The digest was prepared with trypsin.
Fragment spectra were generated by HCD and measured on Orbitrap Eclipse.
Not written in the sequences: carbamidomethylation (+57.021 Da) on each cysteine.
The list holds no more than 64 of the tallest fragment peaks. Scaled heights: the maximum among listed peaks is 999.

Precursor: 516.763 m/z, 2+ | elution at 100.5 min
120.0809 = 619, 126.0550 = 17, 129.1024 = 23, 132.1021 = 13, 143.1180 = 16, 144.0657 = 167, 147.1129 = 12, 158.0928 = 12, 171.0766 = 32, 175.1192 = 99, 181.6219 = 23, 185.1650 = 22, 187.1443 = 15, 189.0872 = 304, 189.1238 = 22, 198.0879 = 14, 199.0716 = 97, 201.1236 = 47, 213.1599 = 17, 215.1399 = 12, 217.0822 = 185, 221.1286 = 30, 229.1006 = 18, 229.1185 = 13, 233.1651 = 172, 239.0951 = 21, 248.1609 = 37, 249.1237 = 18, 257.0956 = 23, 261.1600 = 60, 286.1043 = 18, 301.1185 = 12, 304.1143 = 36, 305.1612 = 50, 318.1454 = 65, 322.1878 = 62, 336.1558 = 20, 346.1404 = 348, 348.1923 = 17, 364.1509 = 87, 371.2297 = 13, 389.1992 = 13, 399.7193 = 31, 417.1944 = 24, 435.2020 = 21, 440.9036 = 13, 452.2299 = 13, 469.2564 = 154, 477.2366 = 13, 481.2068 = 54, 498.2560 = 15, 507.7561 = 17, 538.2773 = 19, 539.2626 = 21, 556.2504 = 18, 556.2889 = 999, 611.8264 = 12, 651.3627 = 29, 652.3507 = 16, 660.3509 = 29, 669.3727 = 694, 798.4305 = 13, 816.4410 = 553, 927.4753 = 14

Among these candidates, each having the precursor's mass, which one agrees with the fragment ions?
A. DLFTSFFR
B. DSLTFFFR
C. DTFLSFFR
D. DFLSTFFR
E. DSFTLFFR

C

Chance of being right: 0.99
Ions assigned:
imm F 120.0809
y1-NH3 158.0928
y1 175.1192
a2 189.0872
b2-H2O 199.0716
int LS 201.1236
b2 217.0822
int TF-CO 221.1286
int FL-CO 233.1651
int TF 249.1237
int FL 261.1600
y2-NH3 305.1612
y2 322.1878
a3 336.1558
b3-H2O 346.1404
int FLS 348.1923
b3 364.1509
y6-H2O^2 399.7193
y3-NH3 452.2299
y3 469.2564
b4 477.2366
precursor-H2O^2 507.7561
y4-H2O 538.2773
y4-NH3 539.2626
y4 556.2889
y5-H2O 651.3627
y5-NH3 652.3507
y5 669.3727
y6-H2O 798.4305
y6 816.4410